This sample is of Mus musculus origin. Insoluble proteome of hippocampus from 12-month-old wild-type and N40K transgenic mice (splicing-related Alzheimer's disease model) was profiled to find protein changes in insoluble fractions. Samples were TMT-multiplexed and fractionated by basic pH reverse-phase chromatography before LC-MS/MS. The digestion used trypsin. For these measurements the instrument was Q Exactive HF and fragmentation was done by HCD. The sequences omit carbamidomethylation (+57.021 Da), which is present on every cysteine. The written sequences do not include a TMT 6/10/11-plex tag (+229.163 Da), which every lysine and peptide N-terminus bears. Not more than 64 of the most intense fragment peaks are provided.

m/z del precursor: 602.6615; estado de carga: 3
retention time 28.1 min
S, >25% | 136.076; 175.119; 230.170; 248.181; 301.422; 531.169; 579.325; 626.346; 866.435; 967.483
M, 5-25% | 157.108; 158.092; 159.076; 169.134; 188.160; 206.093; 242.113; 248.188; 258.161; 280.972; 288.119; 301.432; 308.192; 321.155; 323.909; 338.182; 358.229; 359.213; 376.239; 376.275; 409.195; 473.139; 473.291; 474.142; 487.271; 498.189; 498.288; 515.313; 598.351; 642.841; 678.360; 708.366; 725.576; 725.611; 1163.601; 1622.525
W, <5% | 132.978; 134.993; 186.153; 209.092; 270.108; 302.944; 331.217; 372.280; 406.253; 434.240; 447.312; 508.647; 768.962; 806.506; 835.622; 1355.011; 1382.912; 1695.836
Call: ERQPVTGTEGALYR
Confidence in the match: 99%
Modified residues: only the fixed ones
Cleavages seen: 11 of 13
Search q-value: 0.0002
Organism: Mus musculus
Observed mass: 1804.963 Da
Residues the ladder does not order: P4-V5, G7-T8
Peak labels:
Y immonium: 136.08
y1-H2O: 157.11
y1-NH3: 158.09
int. TG: 159.08
y1: 175.12
whole tag: 230.17
b2²⁺: 258.16
int. GTE-H2O: 270.11
int. GTE: 288.12
y2-NH3: 321.16
a1: 331.22
y2: 338.18
b1: 359.21
y3-NH3: 434.24
b2-NH3: 498.29
b2: 515.31
y5: 579.33
b3-NH3: 626.35
b10²⁺: 642.84
b11²⁺: 678.36
y6: 708.37
y8: 866.44
y9: 967.48
y11: 1163.60